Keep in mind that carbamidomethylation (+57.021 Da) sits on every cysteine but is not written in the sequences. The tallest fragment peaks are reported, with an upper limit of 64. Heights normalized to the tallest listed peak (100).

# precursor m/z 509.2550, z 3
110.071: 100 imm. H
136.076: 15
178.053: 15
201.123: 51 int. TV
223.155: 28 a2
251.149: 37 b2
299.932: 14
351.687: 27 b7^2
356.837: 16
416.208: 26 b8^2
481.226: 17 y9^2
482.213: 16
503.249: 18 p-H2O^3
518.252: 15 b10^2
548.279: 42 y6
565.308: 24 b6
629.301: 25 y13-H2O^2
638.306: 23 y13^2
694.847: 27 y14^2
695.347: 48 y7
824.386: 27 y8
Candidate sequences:
  HLGTVGHEFGASTGR, 99%
Modified residues: none
Elemental formula: C65H100N22O21
Residues the ladder does not order: G3-G6, A11-R15

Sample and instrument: Metaproteomic analysis of biological traces recovered from historical garments to identify proteins from humans, microbes and other organisms. Thirteen textile samples were analysed. Sample details: material: biological traces on historical clothing; extract: SDS-PAGE single band, trypsin digest. The enzyme used for digestion was trypsin. What were the spectra measured on? Orbitrap Astral.